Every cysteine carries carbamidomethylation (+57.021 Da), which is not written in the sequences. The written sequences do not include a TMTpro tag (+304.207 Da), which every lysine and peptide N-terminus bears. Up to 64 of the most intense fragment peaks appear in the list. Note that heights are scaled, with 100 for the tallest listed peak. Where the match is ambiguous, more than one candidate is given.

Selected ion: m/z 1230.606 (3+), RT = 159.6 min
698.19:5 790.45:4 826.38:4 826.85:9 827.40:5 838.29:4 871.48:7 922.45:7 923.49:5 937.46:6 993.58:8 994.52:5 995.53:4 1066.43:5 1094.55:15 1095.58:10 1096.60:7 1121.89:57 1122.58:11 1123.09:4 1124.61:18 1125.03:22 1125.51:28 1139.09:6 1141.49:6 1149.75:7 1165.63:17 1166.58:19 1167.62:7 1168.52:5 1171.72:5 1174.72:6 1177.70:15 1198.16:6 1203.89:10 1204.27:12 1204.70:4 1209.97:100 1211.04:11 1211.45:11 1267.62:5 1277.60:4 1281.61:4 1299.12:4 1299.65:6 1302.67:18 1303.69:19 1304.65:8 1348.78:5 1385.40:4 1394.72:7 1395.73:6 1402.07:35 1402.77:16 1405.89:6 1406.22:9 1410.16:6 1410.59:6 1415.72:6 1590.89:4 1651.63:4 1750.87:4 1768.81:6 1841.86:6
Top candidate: EM(+15.99)QEVETNLQEVVFDYLHATAYQNTALGR
Est. probability: 0.99
Modifications: oxidation on M2 | Cleavages seen: 11 of 28 | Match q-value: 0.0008 | Observed mass: 3688.796 Da
Identified fragments:
1303.69,y23-18^2
1302.67,y12
1165.63,y11
1094.55,y10
1095.58,y10+i
993.58,y9
1394.72,b9
922.45,y8
937.46,b5
1395.73,b9+i
1415.72,y13
1066.43,b6
994.52,y9+i
923.49,y8+i
1750.87,b12
1281.61,b8

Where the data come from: Species sampled: Homo sapiens. Ramos cells treated with competitors (50 µM, 3 h) then alkyne probes (10 µM, 1 h); lysate click-conjugated to biotin-azide, streptavidin-enriched, on-bead trypsin digest, TMT labelled, fractionated; C18 nanoLC, Orbitrap MS3-based TMT quantification. Sample details: strain: Ramos; material: cells; extract: streptavidin enrichment of probe-labelled proteins (protein-directed ABPP); method: TMT multiplex, MS3, Orbitrap; multiplexed conditions: DMSO or competitors FWG-1A, FWG-1B, FWG-2A, FWG-2B (50 µM, 3 h) followed by alkyne probes FWG-3A, FWG-3B, FWG-4A, FWG-4B (10 µM, 1 h); fraction: 07. Digested with trypsin. Note that fragmentation was by CID. Fragment masses are of low resolution, good to about 0.5 m/z.